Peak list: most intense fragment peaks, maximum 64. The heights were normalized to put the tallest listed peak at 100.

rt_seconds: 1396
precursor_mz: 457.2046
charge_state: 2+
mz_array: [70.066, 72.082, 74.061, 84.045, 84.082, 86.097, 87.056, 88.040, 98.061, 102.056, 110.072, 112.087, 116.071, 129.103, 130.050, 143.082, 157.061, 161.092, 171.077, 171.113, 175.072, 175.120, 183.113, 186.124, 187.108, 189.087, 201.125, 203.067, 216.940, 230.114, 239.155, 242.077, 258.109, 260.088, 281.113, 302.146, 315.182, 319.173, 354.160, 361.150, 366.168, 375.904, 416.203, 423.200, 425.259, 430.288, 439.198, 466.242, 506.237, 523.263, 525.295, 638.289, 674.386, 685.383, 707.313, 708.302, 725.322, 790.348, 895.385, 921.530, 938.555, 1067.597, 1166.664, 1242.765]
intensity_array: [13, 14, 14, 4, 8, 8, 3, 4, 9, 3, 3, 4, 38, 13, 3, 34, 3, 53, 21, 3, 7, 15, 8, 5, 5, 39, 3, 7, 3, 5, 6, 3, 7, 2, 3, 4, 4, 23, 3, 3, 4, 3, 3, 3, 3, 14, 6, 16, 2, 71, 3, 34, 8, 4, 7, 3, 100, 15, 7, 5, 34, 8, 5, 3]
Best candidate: STSDGFGSR
Match confidence: confident, 99%
Modified residues: none | Mass error: +1.0 ppm | Explained intensity: 57% | Bond coverage: 6 of 8 | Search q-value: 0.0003 | Protein match: Trophinin (TRO, Q12816) | Location: 1314-1322 | Observed mass: 912.395 Da | Residues the ladder does not order: S1-T2, G7-S8
Peaks accounted for: y1 +R 175.120, y3 +GS 319.173, y4 +F 466.242, y5 +G 523.263, y6 +D 638.289, y7 +S 725.322, b2 +ST 189.087, y3-NH3 302.146, y5-NH3 506.237, y7-H2O 707.313, y7-NH3 708.302, y7-H2O(2+) 354.160, b2-H2O 171.077, b3-H2O 258.109, a2 161.092, internal SD-CO 175.072, internal SD 203.067, internal SDG-H2O 242.077, internal SDG 260.088, immonium T 74.061, immonium D 88.040, immonium R-NH3 112.087

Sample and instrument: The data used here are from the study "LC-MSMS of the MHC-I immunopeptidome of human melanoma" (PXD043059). Taxonomy: Homo sapiens. Sample details: extract: MHC class I immunoprecipitated peptides. Undigested sample; no protease applied. What were the spectra measured on? orbitrap.